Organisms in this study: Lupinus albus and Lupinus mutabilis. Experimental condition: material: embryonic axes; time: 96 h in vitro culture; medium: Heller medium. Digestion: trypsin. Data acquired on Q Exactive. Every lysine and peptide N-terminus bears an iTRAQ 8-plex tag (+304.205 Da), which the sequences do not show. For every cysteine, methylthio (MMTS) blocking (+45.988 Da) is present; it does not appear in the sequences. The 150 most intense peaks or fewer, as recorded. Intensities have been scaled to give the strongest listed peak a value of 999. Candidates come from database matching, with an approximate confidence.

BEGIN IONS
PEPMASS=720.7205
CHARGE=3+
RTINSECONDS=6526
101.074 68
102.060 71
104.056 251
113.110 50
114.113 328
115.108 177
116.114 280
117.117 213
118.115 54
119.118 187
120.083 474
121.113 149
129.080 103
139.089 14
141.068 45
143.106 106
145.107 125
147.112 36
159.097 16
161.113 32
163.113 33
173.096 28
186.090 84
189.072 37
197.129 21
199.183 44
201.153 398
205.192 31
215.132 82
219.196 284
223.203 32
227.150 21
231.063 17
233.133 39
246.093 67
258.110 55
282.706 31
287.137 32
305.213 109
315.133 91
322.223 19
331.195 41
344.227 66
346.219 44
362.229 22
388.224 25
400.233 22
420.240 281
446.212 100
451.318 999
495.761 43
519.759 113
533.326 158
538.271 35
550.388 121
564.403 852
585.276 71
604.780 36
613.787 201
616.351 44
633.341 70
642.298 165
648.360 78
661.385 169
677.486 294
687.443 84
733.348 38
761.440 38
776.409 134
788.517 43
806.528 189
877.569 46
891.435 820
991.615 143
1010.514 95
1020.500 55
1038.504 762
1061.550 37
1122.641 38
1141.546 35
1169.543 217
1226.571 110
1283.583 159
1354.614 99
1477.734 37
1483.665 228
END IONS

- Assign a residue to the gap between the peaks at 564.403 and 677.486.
  Observed 113.083, residue mass 113.084, matched to leucine or isoleucine (L/I).

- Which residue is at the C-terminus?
  K, that is, lysine.

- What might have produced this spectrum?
  DLQDDFMGGAEIIK
Est. probability: 99%

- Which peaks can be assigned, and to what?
  451.318: y1 | 564.403: y2 | 282.706: y2 2+ | 677.486: y3 | 806.528: y4 | 877.569: y5 | 991.615: y7 | 1122.641: y8 | 420.240: b1 | 533.326: b2 | 661.385: b3 | 776.409: b4 | 891.435: b5 | 1038.504: b6 | 1169.543: b7 | 1226.571: b8 | 1283.583: b9 | 1354.614: b10 | 1483.665: b11 | 788.517: y4-H2O | 1020.500: b6-H2O | 1010.514: a6 | 1141.546: a7 | 231.063: int. DD | 246.093: int. MGG | 258.110: int. GAE | 315.133: int. GGAE | 305.213: whole tag | 113.110: reporter ion | 114.113: reporter ion | 115.108: reporter ion | 116.114: reporter ion | 117.117: reporter ion | 118.115: reporter ion | 119.118: reporter ion | 121.113: reporter ion

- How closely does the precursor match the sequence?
  The theoretical m/z is 720.7204, which gives an error of +0.1 ppm.

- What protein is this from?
  Putative translation elongation factor EFG/EF2, archaeal, tr-type G domain, EF-G domain III/V (Lalb_Chr25g0284901, A0A6A4N857, Lupinus albus), residues 578 to 591; it is shared, with other genes numbering 5.